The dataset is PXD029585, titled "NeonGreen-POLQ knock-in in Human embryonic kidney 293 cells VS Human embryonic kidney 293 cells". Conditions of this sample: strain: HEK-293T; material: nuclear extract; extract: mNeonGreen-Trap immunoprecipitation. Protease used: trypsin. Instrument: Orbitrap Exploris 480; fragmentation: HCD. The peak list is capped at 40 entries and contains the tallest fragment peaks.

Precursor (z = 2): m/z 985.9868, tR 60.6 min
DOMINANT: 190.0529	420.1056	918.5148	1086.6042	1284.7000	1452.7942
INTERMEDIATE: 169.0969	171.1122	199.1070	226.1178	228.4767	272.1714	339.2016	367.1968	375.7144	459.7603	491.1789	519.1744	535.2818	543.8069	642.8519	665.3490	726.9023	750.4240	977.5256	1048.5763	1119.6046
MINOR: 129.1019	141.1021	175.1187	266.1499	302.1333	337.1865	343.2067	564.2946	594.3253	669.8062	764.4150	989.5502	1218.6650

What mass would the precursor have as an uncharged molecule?
M = (m/z − 1.00728) × 2 = 1969.959 Da.

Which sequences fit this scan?
1. (ac)-M(ox)DDVPAPTPAPAPPAAAAPR - high, 99%

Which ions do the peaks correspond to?
int(PA-CO) at 141.1021, int(PA) at 169.0969, int(PT-CO) at 171.1122, y1 at 175.1187, b1 at 190.0529, int(PT) at 199.1070, int(PAP) at 266.1499, y2 at 272.1714, int(PAPA) at 337.1865, y3 at 343.2067, int(PAPT) at 367.1968, b3 at 420.1056, y10^2+ at 459.7603, a4 at 491.1789, b4 at 519.1744, y12^2+ at 543.8069, y13^2+ at 594.3253, y14^2+ at 642.8519, y16^2+ at 726.9023, y8 at 750.4240, y10 at 918.5148, y11 at 989.5502, y12 at 1086.6042, y14 at 1284.7000, y16 at 1452.7942

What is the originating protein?
Flt3-interacting zinc finger protein 1 (FIZ1, Q96SL8), residues 1 to 20.

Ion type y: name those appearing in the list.
y1, y2, y3, y8, y10, y11, y12, y13, y14 and y16.

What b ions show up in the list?
b1, b3 and b4.

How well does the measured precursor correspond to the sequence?
The m/z calculates to 985.9857, so the error is +1.2 ppm.